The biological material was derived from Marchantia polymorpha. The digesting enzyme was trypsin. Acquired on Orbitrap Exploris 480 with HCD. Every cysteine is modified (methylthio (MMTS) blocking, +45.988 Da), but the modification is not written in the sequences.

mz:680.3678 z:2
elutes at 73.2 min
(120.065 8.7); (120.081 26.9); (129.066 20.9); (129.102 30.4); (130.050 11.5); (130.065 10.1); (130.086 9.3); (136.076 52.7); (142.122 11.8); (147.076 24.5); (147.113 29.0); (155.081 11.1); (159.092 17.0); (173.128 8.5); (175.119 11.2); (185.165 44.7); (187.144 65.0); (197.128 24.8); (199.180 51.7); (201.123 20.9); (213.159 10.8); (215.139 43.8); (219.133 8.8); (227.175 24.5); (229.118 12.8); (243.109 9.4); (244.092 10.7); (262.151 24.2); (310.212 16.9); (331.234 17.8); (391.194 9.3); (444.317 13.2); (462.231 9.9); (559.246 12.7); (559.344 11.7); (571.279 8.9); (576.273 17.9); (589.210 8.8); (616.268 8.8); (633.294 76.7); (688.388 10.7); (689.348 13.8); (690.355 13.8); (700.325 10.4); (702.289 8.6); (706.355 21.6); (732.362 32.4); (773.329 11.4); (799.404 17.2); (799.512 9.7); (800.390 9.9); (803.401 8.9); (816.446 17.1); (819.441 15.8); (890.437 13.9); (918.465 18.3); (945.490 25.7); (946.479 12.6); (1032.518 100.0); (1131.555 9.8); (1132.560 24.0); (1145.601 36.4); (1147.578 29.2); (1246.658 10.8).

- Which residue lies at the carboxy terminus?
  Lysine, i.e. K.

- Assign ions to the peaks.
  147.113 y1 +K, 331.234 y3 +AL, 444.317 y4 +L, 559.344 y5 +D, 688.388 y6 +E, 816.446 y7 +Q, 945.490 y8 +E, 1032.518 y9 +S, 1145.601 y10 +I, 1246.658 y11 +T, 215.139 b2 +LT, 129.102 y1-H2O, 130.086 y1-NH3, 197.128 b2-H2O, 310.212 b3-H2O, 187.144 a2

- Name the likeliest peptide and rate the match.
  LTISEQEDLALK
Confidence: 99%

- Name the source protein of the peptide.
  ATP-dependent RNA helicase (AXG93_2210s1000, A0A176VZ90), residues 836 to 847.

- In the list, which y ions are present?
  y1, y3, y4, y5, y6, y7, y8, y9, y10 and y11.